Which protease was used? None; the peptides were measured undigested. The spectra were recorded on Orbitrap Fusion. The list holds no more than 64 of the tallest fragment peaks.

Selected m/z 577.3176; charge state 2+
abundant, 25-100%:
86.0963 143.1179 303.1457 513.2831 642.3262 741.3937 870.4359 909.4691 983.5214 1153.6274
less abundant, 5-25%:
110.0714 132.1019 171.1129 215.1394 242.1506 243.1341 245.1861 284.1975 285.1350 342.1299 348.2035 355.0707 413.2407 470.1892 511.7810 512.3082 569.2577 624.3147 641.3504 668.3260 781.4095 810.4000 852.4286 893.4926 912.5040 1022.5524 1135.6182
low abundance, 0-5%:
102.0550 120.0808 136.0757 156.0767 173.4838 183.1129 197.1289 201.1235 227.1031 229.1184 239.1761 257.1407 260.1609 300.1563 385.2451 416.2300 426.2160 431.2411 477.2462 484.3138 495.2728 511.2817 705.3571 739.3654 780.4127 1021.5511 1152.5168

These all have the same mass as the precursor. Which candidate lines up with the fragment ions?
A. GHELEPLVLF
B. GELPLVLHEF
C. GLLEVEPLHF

C, which is GLLEVEPLHF. The matched b and y ions number 0 for A, 1 for B and 12 for C.

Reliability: 0.99
Marked peaks:
* 303.15 = y2
* 416.23 = y3
* 513.28 = y4
* 642.33 = y5
* 741.39 = y6
* 870.44 = y7
* 983.52 = y8
* 171.11 = b2
* 284.20 = b3
* 413.24 = b4
* 512.31 = b5
* 641.35 = b6
* 285.14 = y2-H2O
* 495.27 = y4-H2O
* 624.31 = y5-H2O
* 852.43 = y7-H2O
* 143.12 = a2
* 385.25 = a4
* 484.31 = a5
* 1153.63 = parent
* 201.12 = int. EV-CO
* 215.14 = int. LE-CO
* 227.10 = int. EP
* 229.12 = int. EV
* 243.13 = int. LE
* 348.20 = int. PLH
* 477.25 = int. EPLH
* 86.10 = L/I immonium
* 102.06 = E immonium
* 110.07 = H immonium
* 120.08 = F immonium